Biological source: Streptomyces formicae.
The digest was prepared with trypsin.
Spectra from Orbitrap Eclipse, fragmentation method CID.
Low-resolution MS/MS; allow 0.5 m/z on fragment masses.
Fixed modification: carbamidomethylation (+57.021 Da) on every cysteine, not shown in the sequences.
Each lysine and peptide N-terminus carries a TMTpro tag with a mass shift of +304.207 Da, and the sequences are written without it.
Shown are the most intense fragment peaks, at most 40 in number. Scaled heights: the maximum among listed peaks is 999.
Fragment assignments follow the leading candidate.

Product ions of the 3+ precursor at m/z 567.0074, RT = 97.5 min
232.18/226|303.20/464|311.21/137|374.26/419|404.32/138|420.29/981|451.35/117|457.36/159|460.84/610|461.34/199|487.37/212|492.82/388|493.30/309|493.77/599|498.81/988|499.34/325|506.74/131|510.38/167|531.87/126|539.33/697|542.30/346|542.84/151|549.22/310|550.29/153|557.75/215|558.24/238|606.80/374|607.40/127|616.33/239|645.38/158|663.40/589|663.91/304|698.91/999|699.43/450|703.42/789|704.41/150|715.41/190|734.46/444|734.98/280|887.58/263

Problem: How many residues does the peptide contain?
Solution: Residue count: 14.

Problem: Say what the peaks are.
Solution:
| m/z | ion |
|---|---|
| 698.91 | b11++ |
| 498.81 | y10++ |
| 703.42 | b4 |
| 663.40 | b10++ |
| 303.20 | y3 |
| 734.46 | b12++ |
| 374.26 | y4 |
| 492.82 | b7++ |
| 606.80 | b9++ |
| 542.30 | b8++ |
| 616.33 | y6 |
| 232.18 | y2 |
| 487.37 | y5 |
| 715.41 | y7 |
| 457.36 | b6++ |
| 704.41 | b4 iso1 |

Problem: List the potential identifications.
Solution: {"LDGIPLAVELAAGR": "99%"}